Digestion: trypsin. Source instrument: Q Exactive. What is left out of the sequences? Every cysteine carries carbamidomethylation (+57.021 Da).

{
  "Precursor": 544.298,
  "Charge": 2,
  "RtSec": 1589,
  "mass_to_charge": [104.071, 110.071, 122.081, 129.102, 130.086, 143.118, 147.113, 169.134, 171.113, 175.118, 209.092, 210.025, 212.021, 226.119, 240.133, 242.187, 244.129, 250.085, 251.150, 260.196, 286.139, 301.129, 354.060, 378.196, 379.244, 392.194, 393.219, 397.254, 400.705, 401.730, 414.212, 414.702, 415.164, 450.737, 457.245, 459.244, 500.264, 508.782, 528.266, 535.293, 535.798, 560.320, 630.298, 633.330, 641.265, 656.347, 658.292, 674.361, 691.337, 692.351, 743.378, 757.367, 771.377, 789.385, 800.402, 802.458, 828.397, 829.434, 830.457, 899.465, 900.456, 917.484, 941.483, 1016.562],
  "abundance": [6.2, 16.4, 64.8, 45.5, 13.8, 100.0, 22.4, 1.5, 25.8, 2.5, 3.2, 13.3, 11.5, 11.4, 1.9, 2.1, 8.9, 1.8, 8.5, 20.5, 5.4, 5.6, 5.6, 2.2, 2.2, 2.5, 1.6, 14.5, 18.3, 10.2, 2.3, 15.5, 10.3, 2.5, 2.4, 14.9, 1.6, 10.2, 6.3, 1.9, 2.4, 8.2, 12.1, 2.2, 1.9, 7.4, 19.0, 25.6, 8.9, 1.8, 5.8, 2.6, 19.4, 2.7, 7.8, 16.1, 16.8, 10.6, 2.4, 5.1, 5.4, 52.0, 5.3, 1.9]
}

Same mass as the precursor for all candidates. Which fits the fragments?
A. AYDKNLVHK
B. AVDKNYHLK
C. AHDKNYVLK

Final answer: B, AVDKNYHLK.

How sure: firm, 99%
Marked peaks:
110.071 imm(H)
129.102 y1-H2O
130.086 y1-NH3
143.118 a2
147.113 y1
171.113 b2
242.187 y2-H2O
244.129 int. DK
251.150 int. HL
260.196 y2
286.139 b3
301.129 int. YH
379.244 y3-H2O
393.219 y6-NH3++
397.254 y3
401.730 y6++
414.212 int. YHL
414.702 b7++
450.737 y7-NH3++
459.244 y7++
500.264 y8-NH3++
508.782 y8++
535.293 prec-H2O++
535.798 prec-H2O++ isotope
560.320 y4
674.361 y5
691.337 b6
800.402 a7
802.458 y6
828.397 b7
899.465 y7-H2O
900.456 y7-NH3
917.484 y7
941.483 b8
1016.562 y8